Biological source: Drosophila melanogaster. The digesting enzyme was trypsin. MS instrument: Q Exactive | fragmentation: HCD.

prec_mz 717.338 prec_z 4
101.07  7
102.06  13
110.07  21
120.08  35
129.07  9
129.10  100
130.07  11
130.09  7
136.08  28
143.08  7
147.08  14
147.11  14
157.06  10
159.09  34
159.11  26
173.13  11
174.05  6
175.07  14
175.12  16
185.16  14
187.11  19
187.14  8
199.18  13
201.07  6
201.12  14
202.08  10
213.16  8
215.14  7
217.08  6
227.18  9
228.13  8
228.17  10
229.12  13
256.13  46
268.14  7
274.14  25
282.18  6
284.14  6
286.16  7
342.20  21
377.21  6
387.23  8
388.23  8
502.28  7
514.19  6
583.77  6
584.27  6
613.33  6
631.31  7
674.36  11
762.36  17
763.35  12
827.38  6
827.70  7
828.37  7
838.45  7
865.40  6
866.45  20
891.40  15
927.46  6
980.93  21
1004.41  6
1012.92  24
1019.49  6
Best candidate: SSVLLDVKPWDDETDM(+15.99)KEMENNVR
Probability correct: 0.99
Could also be: -
Calculated mass: 2865.3161 Da
Matched intensity: 38%
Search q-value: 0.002
Protein: Probable elongation factor 1-beta (eEF1beta, O96827)
Measured neutral mass: 2865.323 Da
Peak assignments:
101.07  7 ?
102.06  13 immonium E
110.07  21 ?
120.08  35 ?
129.07  9 ?
129.10  100 ?
130.07  11 ?
130.09  7 ?
136.08  28 ?
143.08  7 ?
147.08  14 a2
147.11  14 ?
157.06  10 b2-H2O
159.09  34 immonium W
159.11  26 ?
173.13  11 ?
174.05  6 ?
175.07  14 b2
175.12  16 y1
185.16  14 ?
187.11  19 ?
187.14  8 ?
199.18  13 ?
201.07  6 ?
201.12  14 ?
202.08  10 ?
213.16  8 ?
215.14  7 ?
217.08  6 ?
227.18  9 ?
228.13  8 ?
228.17  10 ?
229.12  13 ?
256.13  46 b3-H2O
268.14  7 ?
274.14  25 b3
282.18  6 ?
284.14  6 ?
286.16  7 ?
342.20  21 internal-LLD
377.21  6 ?
387.23  8 b4
388.23  8 y3
502.28  7 y4
514.19  6 internal-PWDD
583.77  6 y9 2+
584.27  6 y9 2+ iso1
613.33  6 ?
631.31  7 y5
674.36  11 ?
762.36  17 y6
763.35  12 ?
827.38  6 y20 3+
827.70  7 ?
828.37  7 ?
838.45  7 ?
865.40  6 ?
866.45  20 ?
891.40  15 y7
927.46  6 ?
980.93  21 y16-CH4SO 2+
1004.41  6 y16-NH3 2+
1012.92  24 y16 2+
1019.49  6 y8